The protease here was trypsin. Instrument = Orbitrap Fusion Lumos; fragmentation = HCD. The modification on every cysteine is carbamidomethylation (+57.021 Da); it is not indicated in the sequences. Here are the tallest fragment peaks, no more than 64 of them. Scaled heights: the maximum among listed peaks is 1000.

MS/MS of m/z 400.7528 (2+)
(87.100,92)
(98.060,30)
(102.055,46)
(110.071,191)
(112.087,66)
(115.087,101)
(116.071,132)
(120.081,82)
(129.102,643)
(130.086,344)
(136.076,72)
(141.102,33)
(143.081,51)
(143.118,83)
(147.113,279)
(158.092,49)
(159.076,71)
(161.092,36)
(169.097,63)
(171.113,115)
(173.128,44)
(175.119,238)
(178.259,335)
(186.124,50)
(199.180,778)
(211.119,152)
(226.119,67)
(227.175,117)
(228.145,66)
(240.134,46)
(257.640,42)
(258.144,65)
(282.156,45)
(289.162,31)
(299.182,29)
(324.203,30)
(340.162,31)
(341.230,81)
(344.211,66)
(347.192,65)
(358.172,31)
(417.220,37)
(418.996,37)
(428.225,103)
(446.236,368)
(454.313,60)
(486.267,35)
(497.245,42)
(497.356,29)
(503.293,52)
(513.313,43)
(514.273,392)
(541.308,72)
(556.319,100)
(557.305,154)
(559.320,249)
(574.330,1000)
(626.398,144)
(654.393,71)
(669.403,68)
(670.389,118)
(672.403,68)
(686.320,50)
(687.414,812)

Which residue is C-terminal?
Lysine (K).

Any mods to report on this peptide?
No.

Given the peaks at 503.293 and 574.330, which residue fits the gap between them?
Between the peaks lies a gap of 71.037, matching alanine (A), for which the residue mass is 71.037.

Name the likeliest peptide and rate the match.
LLARAEK 0.99

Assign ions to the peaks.
102.055 Imm-E, 112.087 Imm-R-17, 129.102 y1-18, 130.086 y1-17, 147.113 y1, 199.180 a2, 227.175 b2, 228.145 int AR, 258.144 y2-18, 299.182 int ARA, 341.230 int LAR, 344.211 y6^2, 347.192 y3, 428.225 int ARAE, 454.313 b4, 486.267 y4-17, 503.293 y4, 556.319 y5-18, 557.305 y5-17, 574.330 y5, 626.398 a6, 654.393 b6, 669.403 y6-18, 670.389 y6-17, 687.414 y6

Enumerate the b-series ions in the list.
b2, b4 and b6.

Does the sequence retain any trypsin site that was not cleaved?
1 found, after R4.

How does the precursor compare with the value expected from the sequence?
The mass error is -0.7 ppm, as the calculated m/z is 400.7531.

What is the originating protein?
Large ribosomal subunit protein eL8 (RPL7A, P62424), residues 114 to 120.